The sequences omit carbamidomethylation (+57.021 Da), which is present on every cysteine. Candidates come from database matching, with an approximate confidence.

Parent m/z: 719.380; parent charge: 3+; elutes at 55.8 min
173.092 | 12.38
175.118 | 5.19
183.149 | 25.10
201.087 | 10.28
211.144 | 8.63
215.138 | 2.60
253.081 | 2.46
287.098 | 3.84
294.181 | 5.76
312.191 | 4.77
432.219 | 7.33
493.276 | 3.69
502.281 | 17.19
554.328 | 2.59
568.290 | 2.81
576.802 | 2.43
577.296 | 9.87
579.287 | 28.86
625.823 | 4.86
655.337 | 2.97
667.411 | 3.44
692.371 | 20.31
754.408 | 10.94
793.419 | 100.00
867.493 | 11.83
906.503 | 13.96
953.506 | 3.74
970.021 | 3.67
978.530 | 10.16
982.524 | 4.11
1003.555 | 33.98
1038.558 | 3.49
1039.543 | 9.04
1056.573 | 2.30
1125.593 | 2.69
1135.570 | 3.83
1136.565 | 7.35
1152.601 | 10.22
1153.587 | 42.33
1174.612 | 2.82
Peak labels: y(1) 175.118 | int(PI-CO) 183.149 | int(PI) 211.144 | int(IT) 215.138 | int(PIT-H2O) 294.181 | int(PIT) 312.191 | y(3) 432.219 | y(8)-H2O^2 493.276 | y(8)^2 502.281 | b(11)-H2O^2 568.290 | b(11)^2 577.296 | y(4) 579.287 | b(12)^2 625.823 | y(5) 692.371 | y(6) 793.419 | y(7) 906.503 | b(9) 982.524 | y(8) 1003.555 | b(10) 1039.543 | a(11) 1125.593 | b(11)-H2O 1135.570 | b(11)-NH3 1136.565 | b(11) 1153.587 | y(10) 1174.612
Suggested sequence: [Carbamyl]-AENGKLVINGNPITIFQER (confidence 90%)
Chemical formula: C94H154N28O30
Calculated monoisotopic mass: 2155.1386 Da
Share of listed intensity explained: 79%
Cleavages seen: 9 of 18
Source protein: Glyceraldehyde-3-phosphate dehydrogenase (GAPDH, P04406)
Taxon: Homo sapiens
Neutral mass: 2155.118 Da

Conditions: Derived from Homo sapiens. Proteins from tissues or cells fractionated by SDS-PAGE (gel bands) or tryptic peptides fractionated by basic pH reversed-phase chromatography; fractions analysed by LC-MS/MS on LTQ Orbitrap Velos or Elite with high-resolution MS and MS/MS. Sample conditions: clinical group: histologically normal; time: fetal; material: heart; extract: SDS-PAGE gel protein fractionation; method: gel fractionation, LTQ Orbitrap Velos; fraction: 15. Peptides were produced with trypsin as the protease. Fragmentation method: HCD.